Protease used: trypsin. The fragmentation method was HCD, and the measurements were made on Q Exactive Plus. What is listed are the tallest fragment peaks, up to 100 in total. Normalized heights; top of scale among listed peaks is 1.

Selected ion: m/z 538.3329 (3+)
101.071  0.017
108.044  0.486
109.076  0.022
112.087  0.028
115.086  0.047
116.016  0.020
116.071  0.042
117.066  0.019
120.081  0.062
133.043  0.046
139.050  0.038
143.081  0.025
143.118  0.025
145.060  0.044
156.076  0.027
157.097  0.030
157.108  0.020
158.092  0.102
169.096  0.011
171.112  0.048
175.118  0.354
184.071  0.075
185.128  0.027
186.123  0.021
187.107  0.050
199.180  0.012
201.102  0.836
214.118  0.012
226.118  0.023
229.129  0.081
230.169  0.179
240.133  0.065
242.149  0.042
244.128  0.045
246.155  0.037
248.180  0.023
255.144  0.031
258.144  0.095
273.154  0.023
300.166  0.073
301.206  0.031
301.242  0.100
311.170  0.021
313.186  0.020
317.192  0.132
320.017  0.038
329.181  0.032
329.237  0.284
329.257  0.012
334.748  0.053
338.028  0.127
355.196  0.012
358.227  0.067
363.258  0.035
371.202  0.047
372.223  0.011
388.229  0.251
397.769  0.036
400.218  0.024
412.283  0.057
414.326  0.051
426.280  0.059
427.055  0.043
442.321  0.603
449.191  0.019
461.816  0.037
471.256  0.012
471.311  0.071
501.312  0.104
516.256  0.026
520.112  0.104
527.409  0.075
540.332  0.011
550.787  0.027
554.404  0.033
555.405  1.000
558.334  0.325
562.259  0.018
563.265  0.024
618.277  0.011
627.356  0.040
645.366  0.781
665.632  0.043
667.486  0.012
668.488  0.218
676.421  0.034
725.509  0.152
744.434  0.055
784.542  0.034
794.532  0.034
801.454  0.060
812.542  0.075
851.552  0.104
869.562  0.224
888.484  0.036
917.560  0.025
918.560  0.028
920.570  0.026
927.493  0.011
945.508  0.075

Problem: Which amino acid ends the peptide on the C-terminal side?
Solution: It is arginine (R).

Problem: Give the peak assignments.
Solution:
immonium R-NH3: 112.087
internal-AA-CO: 115.086
internal-GS-CO: 117.066
internal-AA: 143.081
internal-IG-CO: 143.118
internal-GS: 145.060
internal-GV: 157.097
y1-H2O: 157.108
y1-NH3: 158.092
internal-VS-H2O: 169.096
internal-IG: 171.112
y1: 175.118
internal-LA: 185.128
internal-VS: 187.107
internal-AAA: 214.118
internal-SGV-H2O: 226.118
y2-NH3: 229.129
intact tag: 230.169
internal-IGS-H2O: 240.133
internal-GLA: 242.149
internal-SGV: 244.128
y2: 246.155
internal-IGS: 258.144
y3-NH3: 300.166
a1: 301.242
internal-GLAA: 313.186
y3: 317.192
internal-SGLA: 329.181
b1: 329.237
y4-NH3: 371.202
y4: 388.229
a2: 414.326
b2: 442.321
y5: 501.312
a3: 527.409
b3: 555.405
y6: 558.334
y7-H2O: 627.356
y7: 645.366
b4: 668.488
b5: 725.509
y8: 744.434
a6: 784.542
b6-H2O: 794.532
y9: 801.454
b6: 812.542
b7-H2O: 851.552
b7: 869.562
y10: 888.484
y11-H2O: 927.493
y11: 945.508

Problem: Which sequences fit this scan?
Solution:
1) (tmt)-VIIIGSGVSGLAAAR - 0.99